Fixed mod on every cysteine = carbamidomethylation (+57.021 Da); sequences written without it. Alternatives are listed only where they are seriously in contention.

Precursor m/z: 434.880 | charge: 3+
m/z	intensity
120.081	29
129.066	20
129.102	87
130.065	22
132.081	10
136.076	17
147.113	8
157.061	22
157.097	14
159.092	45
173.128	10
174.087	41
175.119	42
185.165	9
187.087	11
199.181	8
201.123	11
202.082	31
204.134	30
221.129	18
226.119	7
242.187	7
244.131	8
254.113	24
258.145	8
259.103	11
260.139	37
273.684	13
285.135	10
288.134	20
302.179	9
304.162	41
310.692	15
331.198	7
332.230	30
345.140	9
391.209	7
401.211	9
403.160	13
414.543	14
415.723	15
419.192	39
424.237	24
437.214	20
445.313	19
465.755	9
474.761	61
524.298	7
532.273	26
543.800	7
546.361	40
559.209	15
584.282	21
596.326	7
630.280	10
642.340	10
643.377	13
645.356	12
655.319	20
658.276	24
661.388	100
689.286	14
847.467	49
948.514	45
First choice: FHCGGVLIDER
Assignment confidence: very strong
Runners-up: none found
Chemical formula: C56H87N17O17S | Matched intensity: 18% | Bond coverage: 7 of 10 | Protein: Vitamin K-dependent protein C (proca, A0A8P4KGN8) | Location: 218-228 | Taxon: Dicentrarchus labrax
Peak labels: 120.081: immonium F, 175.119: y1+, 285.135: b2+, 304.162: y2+, 419.192: y3+, 532.273: y4+, 559.209: b5+, 630.280: a6+, 645.356: y5+, 658.276: b6+

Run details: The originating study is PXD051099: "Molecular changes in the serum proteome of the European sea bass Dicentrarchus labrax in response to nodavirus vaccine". Origin (species): Dicentrarchus labrax. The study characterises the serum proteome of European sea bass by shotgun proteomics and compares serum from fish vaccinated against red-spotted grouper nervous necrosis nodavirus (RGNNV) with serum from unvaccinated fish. Recorded for this sample: material: blood serum. Proteolysis: trypsin. Source instrument: Orbitrap Exploris 480.